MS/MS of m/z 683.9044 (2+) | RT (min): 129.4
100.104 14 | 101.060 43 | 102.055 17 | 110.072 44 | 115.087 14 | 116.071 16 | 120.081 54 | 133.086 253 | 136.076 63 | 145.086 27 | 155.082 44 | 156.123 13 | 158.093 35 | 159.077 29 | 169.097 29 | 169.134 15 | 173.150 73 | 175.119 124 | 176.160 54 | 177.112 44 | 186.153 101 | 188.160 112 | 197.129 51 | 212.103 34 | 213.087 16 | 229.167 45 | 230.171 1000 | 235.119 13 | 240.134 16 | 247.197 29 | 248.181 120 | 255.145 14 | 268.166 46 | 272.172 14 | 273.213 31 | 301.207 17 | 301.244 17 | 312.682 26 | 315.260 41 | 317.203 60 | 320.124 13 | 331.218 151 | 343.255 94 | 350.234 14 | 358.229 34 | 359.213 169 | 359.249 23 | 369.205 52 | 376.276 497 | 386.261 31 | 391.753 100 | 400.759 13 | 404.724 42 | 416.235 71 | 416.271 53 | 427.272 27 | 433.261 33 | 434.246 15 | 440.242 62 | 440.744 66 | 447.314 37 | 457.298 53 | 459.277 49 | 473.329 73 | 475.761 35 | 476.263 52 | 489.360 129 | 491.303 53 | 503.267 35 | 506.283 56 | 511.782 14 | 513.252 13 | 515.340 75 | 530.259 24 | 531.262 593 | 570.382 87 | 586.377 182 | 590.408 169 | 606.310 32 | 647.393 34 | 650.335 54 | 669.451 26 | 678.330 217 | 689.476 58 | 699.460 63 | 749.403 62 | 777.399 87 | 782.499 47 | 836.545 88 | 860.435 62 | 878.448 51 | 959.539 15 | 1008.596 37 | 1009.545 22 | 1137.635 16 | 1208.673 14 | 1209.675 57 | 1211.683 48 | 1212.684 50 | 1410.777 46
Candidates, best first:
1. [TMT6plex]-EGDFVTLK[TMT6plex]: 99%
Theoretical neutral mass: 1365.7910 Da
Intensity explained: 50%
Cleavages seen: 7 of 7
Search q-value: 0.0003
From protein: Large ribosomal subunit protein uL2c (rpl2, Q4G362)
Location: 168-175
Residues the ladder does not order: none
Fragment matches: 376.276 -> y1; 489.360 -> y2; 590.408 -> y3; 689.476 -> y4; 836.545 -> y5; 1008.596 -> y7; 359.213 -> b1; 416.235 -> b2; 531.262 -> b3; 678.330 -> b4; 777.399 -> b5; 878.448 -> b6; 359.249 -> y1-17; 513.252 -> b3-18; 860.435 -> b6-18; 331.218 -> a1; 503.267 -> a3; 650.335 -> a4; 749.403 -> a5; 320.124 -> internal GDF; 102.055 -> immonium E; 120.081 -> immonium F; 230.171 -> whole tag

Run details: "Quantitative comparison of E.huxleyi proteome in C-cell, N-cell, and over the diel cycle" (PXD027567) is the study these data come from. The biological source of the sample is Emiliania huxleyi. The peptides come from proteins digested with trypsin. Data were collected with HCD fragmentation on Q Exactive HF.